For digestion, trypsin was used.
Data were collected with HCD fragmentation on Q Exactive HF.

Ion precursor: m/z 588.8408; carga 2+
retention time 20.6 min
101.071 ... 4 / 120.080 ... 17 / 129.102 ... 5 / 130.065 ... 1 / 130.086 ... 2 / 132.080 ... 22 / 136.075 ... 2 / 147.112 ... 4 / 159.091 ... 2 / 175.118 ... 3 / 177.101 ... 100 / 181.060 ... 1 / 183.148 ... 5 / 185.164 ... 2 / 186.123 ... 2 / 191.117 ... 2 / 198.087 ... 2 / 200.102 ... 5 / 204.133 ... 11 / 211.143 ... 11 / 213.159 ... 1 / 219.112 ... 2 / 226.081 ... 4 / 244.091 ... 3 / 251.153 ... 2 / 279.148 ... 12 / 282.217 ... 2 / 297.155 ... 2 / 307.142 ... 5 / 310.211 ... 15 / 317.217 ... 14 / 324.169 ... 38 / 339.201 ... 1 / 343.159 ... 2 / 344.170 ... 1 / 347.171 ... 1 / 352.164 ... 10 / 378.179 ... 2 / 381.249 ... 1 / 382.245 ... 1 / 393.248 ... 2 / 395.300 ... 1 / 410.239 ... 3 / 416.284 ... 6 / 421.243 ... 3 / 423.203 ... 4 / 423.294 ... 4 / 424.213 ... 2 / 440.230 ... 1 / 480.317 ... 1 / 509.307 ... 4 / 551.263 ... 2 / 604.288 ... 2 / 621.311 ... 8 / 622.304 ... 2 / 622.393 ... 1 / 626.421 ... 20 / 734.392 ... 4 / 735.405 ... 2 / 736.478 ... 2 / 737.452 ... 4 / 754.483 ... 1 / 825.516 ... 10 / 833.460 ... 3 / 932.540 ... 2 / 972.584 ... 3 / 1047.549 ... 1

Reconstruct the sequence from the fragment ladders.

The precursor sits at m/z 588.8408 with charge 2+, so the neutral mass is 1175.667 Da.

Starting from water plus a proton (19.018), the y series reads from the C-terminus:
y1 147.112: +128.094 = K
y2 204.133: +57.021 = G
y3 317.217: +113.084 = L/I
y4 416.284: +99.067 = V
y6 626.421: +210.137 = maybe L/I + P; order not shown
y7 754.483: +128.062 = Q
y8 825.516: +71.033 = A
y9 972.584: +147.068 = F
Step from the last y ion to MH+: 204.09 = F with the terminal +57.02

b-ion series, N-terminus onward, starting at 1.007 (a proton):
b? 352.164: +351.157 = an unresolved gap
b? 423.203: +71.039 = A
b? 551.263: +128.060 = Q

So far the sequence reads (+57.02)-FFAQ(210.137 Da)VLGK, with masses in place of the unread parts. Leu and Ile weigh the same, so both are written L.

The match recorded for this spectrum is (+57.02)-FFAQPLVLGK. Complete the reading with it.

210.137: PL, 210.137 by calculation
The peptide's calculated mass is 1175.670 Da.

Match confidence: 0.90
Peak identities:
m/z 147.112: y1 +K
m/z 204.133: y2 +G
m/z 317.217: y3 +L
m/z 416.284: y4 +V
m/z 626.421: y6 +PL
m/z 754.483: y7 +Q
m/z 825.516: y8 +A
m/z 972.584: y9 +F
m/z 352.164: b2 +(+57.02)-FF
m/z 423.203: b3 +A
m/z 551.263: b4 +Q
m/z 129.102: y1-H2O
m/z 130.086: y1-NH3
m/z 186.123: y2-H2O
m/z 737.452: y7-NH3
m/z 177.101: a1
m/z 324.169: a2
m/z 183.148: PL-CO internal
m/z 185.164: LV-CO internal
m/z 191.117: FA-CO internal
m/z 200.102: AQ internal
m/z 211.143: PL internal
m/z 213.159: LV internal
m/z 219.112: FA internal
m/z 297.155: AQP internal
m/z 310.211: PLV internal
m/z 339.201: QPL internal
m/z 347.171: FAQ internal
m/z 410.239: AQPL internal
m/z 423.294: PLVL internal
m/z 480.317: PLVLG internal
m/z 101.071: immonium Q
m/z 120.080: immonium F